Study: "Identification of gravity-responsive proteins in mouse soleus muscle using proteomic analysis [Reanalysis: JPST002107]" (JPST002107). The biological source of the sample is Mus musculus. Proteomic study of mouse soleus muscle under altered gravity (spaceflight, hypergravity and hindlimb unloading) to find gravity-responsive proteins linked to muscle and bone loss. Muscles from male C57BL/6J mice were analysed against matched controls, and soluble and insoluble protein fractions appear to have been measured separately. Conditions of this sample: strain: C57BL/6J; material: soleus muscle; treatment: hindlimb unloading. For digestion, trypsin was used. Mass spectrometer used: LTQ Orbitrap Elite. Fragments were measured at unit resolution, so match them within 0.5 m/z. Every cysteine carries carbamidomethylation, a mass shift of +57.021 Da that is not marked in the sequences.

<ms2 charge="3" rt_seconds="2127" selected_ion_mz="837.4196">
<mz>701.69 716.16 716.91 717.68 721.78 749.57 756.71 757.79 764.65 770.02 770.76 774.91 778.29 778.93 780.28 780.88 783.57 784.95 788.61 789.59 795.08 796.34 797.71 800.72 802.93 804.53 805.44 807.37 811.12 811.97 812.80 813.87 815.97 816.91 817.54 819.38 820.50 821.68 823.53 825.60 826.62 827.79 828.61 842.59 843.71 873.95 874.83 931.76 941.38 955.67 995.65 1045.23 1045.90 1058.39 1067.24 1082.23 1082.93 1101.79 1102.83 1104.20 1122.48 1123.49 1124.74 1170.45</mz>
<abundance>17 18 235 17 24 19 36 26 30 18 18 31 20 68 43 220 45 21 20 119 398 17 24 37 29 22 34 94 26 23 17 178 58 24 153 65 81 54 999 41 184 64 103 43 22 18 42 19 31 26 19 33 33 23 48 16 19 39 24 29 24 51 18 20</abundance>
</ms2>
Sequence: KHIVER[Deamidated]NTEFYHIPTHSDASK - very weak; or KHIVERN[Deamidated]TEFYHIPTHSDASK - very weak
The fragments leave the site open.
Assigned peaks (best match): 795.08 (y20^3)